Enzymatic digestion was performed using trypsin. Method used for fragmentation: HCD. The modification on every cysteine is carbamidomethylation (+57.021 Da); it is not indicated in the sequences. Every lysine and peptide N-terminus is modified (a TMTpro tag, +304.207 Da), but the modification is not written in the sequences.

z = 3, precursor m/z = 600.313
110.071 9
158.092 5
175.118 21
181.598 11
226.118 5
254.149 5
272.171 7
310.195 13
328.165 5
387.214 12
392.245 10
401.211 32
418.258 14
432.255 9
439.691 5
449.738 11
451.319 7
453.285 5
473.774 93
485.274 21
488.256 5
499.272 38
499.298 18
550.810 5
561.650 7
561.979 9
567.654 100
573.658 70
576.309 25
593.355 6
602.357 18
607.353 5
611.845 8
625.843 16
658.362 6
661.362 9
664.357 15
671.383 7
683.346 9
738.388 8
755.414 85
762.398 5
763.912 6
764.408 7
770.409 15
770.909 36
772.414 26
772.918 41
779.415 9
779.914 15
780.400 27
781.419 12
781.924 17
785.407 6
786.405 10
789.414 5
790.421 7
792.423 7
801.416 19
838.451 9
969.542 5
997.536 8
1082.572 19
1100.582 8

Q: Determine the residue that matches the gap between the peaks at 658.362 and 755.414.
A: The spacing of 97.052 matches proline (P), whose residue mass is 97.053.

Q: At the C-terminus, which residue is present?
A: Residue: arginine (R).

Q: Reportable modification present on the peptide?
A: Reportable modification: yes; phosphorylation on T6.

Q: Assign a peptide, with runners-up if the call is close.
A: SARPFT[Phospho]PGLQGQR
Assignment confidence: secure

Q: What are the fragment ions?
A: 158.092 [y1-17], 175.118 [y1], 310.195 [b3(2+)], 392.245 [b1], 432.255 [b5(2+)], 473.774 [b6-98(2+)], 488.256 [y4], 550.810 [b8-98(2+)], 567.654 [precursor-98(3+)], 602.357 [b3-17], 607.353 [b9-98(2+)], 658.362 [y6], 671.383 [b10-98(2+)], 738.388 [y7-17], 755.414 [y7], 838.451 [y8-98], 1082.572 [y10-98]

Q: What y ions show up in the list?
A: y1, y4, y6 and y7.